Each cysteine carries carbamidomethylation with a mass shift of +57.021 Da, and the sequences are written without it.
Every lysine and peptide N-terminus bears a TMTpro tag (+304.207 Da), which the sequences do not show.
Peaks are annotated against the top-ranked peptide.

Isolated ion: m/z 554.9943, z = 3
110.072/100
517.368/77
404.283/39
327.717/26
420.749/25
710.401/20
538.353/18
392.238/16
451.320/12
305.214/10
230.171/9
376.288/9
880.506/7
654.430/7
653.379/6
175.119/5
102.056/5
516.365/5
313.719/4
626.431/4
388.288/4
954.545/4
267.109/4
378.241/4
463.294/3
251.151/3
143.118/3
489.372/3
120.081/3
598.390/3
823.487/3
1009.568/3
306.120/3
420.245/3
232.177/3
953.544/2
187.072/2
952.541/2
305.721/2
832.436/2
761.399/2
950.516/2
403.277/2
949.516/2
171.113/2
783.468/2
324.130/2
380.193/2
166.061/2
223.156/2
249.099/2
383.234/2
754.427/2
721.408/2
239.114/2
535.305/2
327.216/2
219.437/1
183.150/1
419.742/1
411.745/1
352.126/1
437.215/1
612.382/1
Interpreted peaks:
451.320 → y1 +K
538.353 → y2 +S
653.379 → y3 +D
710.401 → y4 +G
823.487 → y5 +L
880.506 → y6 +G
404.283 → b1 +V
517.368 → b2 +L
654.430 → b3 +H
327.717 → b3^2
783.468 → b4 +E
392.238 → b4^2
420.749 → b5^2 +G
383.234 → b4-H2O^2
411.745 → b5-H2O^2
376.288 → a1
489.372 → a2
626.431 → a3
143.118 → int(GL-CO)
171.113 → int(GL)
187.072 → int(EG)
223.156 → int(LH-CO)
239.114 → int(HE-CO)
249.099 → int(HE-H2O)
251.151 → int(LH)
267.109 → int(HE)
306.120 → int(HEG-H2O)
324.130 → int(HEG)
380.193 → int(LHE)
437.215 → int(LHEG)
102.056 → Imm-E
110.072 → Imm-H
305.214 → intact tag
Matches:
1) VLHEGLGDSK | almost certain
Mods: only the fixed ones; Chemical formula: C61[13C]14H125N15[15N]4O22; Calculated monoisotopic mass: 1661.9598 Da; Precursor error: +0.8 ppm; Bonds covered: 9 of 9; Measured neutral mass: 1661.961 Da

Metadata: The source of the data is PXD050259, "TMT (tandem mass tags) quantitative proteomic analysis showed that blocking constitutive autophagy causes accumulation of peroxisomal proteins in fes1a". The specimen is from Arabidopsis thaliana. Sample conditions: material: seedlings; medium: MS solid medium. The peptides come from proteins digested with trypsin. Spectra were acquired by HCD fragmentation; the instrument was Q Exactive HF.